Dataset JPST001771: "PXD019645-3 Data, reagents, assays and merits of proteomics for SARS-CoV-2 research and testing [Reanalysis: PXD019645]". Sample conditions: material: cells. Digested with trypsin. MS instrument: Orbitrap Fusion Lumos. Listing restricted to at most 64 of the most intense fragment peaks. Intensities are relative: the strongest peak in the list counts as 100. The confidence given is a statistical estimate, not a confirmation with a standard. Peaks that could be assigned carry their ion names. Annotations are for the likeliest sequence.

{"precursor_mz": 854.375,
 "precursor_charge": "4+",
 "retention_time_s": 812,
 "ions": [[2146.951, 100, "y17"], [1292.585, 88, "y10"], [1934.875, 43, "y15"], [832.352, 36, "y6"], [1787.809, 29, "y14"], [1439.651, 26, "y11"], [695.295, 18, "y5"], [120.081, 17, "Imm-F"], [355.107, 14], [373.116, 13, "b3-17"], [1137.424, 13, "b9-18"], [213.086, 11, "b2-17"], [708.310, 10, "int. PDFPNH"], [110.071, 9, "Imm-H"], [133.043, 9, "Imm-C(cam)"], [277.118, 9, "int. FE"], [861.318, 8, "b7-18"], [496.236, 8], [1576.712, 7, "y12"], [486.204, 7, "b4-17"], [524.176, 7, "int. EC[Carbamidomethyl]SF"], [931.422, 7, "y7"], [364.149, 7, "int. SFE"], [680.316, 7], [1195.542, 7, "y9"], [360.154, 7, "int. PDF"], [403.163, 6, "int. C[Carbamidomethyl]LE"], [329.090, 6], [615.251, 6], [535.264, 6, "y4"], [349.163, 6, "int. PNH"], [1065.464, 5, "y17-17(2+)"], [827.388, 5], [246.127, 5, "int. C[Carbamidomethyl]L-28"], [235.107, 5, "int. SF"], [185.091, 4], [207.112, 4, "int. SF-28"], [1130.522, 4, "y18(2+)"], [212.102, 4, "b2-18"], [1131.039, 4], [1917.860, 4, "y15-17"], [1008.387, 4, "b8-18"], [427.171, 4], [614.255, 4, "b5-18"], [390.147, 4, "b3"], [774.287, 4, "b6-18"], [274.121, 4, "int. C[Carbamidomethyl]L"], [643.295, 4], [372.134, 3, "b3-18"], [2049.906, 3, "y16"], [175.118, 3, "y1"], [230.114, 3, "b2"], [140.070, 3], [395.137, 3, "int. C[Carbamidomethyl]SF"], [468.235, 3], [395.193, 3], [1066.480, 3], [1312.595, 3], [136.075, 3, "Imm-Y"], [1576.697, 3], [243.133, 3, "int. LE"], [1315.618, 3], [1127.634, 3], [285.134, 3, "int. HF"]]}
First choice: QTC[Carbamidomethyl]LEC[Carbamidomethyl]SFEIPDFPNHFPTYVHC[Carbamidomethyl]SLC[Carbamidomethyl]R 0.99
Theoretical neutral mass: 3413.4726 Da
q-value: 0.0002